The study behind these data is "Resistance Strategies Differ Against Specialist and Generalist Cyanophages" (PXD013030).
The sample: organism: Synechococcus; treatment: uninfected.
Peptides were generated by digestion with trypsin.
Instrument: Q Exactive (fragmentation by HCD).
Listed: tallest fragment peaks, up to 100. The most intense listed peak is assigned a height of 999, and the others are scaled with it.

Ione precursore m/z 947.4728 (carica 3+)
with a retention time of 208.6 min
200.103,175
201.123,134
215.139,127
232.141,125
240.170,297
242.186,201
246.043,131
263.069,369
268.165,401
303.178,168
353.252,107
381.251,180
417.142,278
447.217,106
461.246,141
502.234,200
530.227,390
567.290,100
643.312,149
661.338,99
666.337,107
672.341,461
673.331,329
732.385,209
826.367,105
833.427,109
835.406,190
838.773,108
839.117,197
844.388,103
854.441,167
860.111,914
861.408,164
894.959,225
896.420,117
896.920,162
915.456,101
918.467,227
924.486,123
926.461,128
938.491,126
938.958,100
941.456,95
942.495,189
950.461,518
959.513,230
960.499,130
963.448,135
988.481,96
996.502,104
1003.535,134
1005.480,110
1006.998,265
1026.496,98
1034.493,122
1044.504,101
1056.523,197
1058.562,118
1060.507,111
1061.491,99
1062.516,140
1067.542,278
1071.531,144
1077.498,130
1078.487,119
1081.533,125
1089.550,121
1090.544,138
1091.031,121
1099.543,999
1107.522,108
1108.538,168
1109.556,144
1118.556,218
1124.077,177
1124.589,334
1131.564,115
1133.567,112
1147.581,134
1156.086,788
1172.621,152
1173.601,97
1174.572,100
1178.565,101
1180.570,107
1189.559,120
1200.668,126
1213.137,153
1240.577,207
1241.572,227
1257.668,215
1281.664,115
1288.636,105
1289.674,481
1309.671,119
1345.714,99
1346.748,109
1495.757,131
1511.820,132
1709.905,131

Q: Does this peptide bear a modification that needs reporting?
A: Affirmative: oxidation on M2 and oxidation on M12.

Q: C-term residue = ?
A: It is arginine (R).

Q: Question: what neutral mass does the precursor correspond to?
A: The m/z less the proton mass (1.00728), all multiplied by 3, is 2839.397 Da.

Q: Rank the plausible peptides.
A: {"DM[Oxidation]PGIIGQLGSM[Oxidation]LGEHNVNIAAMQVGR": "strong"}

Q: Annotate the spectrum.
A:
232.141 → y2
263.069 → b2
268.165 → internal PGI
381.251 → internal PGII
417.142 → b4
502.234 → a5
530.227 → b5
643.312 → b6
661.338 → y6
732.385 → y7
826.367 → b16-NH3++
860.111 → y25+++
918.467 → y18-CH4SO++
941.456 → b18++
942.495 → y9-NH3
950.461 → y18++
959.513 → y9
1006.998 → y19++
1058.562 → y10
1062.516 → y20-NH3++
1067.542 → y21-CH4SO++
1081.533 → b21-H2O++
1090.544 → b21++
1091.031 → y21-NH3++
1099.543 → y21++
1147.581 → y22-NH3++
1156.086 → y22++
1172.621 → y11
1257.668 → y25-CH4SO++
1289.674 → y25++
1309.671 → y12
1495.757 → y14